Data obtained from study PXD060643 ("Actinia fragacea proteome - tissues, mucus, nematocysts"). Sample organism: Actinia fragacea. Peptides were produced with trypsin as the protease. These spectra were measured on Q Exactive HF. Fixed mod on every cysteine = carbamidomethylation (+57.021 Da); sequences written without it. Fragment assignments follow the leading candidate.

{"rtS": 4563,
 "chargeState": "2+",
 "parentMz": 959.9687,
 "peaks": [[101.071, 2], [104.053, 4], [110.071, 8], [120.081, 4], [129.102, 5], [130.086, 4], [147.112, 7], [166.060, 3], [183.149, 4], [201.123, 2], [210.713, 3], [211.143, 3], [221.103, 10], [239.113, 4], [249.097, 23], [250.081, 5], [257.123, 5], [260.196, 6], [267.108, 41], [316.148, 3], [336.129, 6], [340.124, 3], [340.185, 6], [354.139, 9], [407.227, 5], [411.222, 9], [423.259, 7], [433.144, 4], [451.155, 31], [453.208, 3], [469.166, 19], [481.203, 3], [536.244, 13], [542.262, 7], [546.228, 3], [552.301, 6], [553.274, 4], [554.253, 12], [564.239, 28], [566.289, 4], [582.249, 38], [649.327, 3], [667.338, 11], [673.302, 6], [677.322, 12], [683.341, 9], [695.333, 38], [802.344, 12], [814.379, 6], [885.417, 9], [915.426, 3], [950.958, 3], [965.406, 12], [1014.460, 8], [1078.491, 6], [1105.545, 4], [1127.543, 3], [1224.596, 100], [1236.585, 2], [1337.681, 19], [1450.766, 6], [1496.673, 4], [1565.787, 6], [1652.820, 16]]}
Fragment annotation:
| m/z | ion |
|---|---|
| 104.053 | immonium M |
| 110.071 | immonium H |
| 129.102 | y1-H2O |
| 130.086 | y1-NH3 |
| 147.112 | y1 |
| 183.149 | LP-CO internal |
| 211.143 | LP internal |
| 239.113 | a2 |
| 249.097 | b2-H2O |
| 260.196 | y2 |
| 267.108 | b2 |
| 316.148 | SDL internal |
| 336.129 | b3-H2O |
| 340.124 | HSD internal |
| 340.185 | PIE internal |
| 354.139 | b3 |
| 411.222 | PIEA internal |
| 423.259 | y3 |
| 451.155 | b4-H2O |
| 453.208 | HSDL internal |
| 469.166 | b4 |
| 542.262 | PIEAM internal |
| 552.301 | y4 |
| 553.274 | b10^2+ |
| 554.253 | a5 |
| 564.239 | b5-H2O |
| 582.249 | b5 |
| 667.338 | a6 |
| 673.302 | PIEAMM internal |
| 677.322 | b6-H2O |
| 683.341 | y5 |
| 695.333 | b6 |
| 814.379 | y6 |
| 885.417 | y7 |
| 950.958 | prec-H2O^2+ |
| 1014.460 | y8 |
| 1105.545 | b10 |
| 1127.543 | y9 |
| 1224.596 | y10 |
| 1236.585 | b11 |
| 1337.681 | y11 |
| 1450.766 | y12 |
| 1496.673 | b13 |
| 1565.787 | y13 |
| 1652.820 | y14 |
Putative peptide: EHSDLLPIEAMMEYLK
Certainty: high
Calculated monoisotopic mass: 1917.9216 Da
Precursor error: +0.6 ppm
Matched intensity: 85%
Bonds covered: 14 of 15
Observed mass: 1917.923 Da
Order not shown by the fragments: E1-H2